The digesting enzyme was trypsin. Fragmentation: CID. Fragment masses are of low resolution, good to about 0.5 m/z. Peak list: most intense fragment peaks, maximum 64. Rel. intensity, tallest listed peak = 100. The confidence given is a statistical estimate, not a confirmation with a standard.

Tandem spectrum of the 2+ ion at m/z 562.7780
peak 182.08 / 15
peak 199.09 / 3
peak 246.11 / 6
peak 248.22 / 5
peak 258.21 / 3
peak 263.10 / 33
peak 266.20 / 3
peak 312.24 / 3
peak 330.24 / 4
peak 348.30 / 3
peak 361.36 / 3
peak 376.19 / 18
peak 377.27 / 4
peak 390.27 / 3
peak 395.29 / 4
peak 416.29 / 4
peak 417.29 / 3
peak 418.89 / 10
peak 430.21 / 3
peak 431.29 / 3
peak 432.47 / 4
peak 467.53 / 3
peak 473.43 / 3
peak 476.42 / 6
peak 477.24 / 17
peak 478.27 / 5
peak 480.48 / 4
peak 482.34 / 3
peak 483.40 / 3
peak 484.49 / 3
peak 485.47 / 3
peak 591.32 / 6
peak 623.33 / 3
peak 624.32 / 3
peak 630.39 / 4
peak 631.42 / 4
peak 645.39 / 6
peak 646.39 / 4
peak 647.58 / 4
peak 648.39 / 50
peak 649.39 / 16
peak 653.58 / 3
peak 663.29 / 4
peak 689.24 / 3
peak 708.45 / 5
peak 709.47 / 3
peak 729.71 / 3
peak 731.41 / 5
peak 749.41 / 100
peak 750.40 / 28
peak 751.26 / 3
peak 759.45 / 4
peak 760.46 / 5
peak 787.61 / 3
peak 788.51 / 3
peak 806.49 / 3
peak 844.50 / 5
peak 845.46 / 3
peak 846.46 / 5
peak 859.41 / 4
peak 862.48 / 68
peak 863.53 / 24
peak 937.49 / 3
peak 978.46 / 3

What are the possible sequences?
DM[+15.9949]ITGETLTK
Confidence in the match: confident, 99%

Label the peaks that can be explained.
248.22 y2
263.10 b2
361.36 y3
376.19 b3
377.27 b3 iso1
477.24 b4
478.27 b4 iso1
591.32 y5
630.39 y6-H2O
631.42 y6-NH3
648.39 y6
649.39 y6 iso1
663.29 b6
731.41 y7-H2O
749.41 y7
750.40 y7 iso1
844.50 y8-H2O
859.41 b8-H2O
862.48 y8
863.53 y8 iso1
978.46 b9

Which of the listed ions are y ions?
y2, y3, y5, y6, y7 and y8.